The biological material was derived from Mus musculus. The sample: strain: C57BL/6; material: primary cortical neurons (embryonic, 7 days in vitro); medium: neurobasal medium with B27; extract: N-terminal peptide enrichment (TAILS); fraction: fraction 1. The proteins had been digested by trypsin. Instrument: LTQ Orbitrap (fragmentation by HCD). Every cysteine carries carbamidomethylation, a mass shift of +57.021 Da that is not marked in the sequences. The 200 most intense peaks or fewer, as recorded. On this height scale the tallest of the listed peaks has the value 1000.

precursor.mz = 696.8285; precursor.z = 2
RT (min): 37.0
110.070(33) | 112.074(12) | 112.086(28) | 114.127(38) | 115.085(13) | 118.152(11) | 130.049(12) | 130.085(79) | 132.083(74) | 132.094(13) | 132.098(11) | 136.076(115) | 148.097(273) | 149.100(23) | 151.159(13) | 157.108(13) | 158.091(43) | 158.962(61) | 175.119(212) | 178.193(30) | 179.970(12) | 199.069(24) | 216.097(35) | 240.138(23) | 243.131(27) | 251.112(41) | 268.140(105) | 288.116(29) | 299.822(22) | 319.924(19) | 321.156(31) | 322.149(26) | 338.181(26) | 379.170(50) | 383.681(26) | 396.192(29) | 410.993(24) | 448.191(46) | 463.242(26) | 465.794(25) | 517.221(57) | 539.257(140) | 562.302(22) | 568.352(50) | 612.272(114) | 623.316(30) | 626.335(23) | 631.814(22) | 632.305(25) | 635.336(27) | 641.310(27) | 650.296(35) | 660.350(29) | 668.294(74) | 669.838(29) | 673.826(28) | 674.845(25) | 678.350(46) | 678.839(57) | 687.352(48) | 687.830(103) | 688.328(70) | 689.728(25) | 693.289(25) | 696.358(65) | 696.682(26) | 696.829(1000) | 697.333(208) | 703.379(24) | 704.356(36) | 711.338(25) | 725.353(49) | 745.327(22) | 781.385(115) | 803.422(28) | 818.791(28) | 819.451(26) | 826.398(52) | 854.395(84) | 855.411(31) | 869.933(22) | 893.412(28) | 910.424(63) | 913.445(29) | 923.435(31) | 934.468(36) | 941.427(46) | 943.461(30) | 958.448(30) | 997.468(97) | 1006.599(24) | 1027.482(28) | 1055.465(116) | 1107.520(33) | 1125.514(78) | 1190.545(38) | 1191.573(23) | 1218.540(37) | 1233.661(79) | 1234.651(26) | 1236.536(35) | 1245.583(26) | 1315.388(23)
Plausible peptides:
- (-17.03)-QRQSELESNYR (confidence 99%)
Modifications: cyclisation to pyroglutamate on the N-terminus; Calculated mass: 1391.6430 Da; Backbone bonds with an ion: 10 of 10; Protein match: Protein OS-9 (Os9, Q8K2C7); Location: 643-653; Organism: Mus musculus; Neutral mass: 1391.642 Da; Order not shown by the fragments: none
Identified fragments:
imm R-NH3: 112.086
imm Y: 136.076
y1-H2O: 157.108
y1-NH3: 158.091
y1: 175.119
internal QS: 216.097
internal EL: 243.131
b2-NH3: 251.112
b2: 268.140
y2-NH3: 321.156
y2: 338.181
b3-NH3: 379.170
b3: 396.192
y4: 539.257
b5: 612.272
y10-H2O++: 632.305
y10++: 641.310
y5-H2O: 650.296
y5: 668.294
precursor-H2O++: 687.830
precursor-H2O++ 13C: 688.328
precursor++: 696.829
precursor++ 13C: 697.333
b6: 725.353
y6: 781.385
a7: 826.398
b7: 854.395
y7-NH3: 893.412
y7: 910.424
b8: 941.427
y8: 997.468
a9: 1027.482
b9: 1055.465
y9-H2O: 1107.520
y9: 1125.514
a10: 1190.545
b10: 1218.540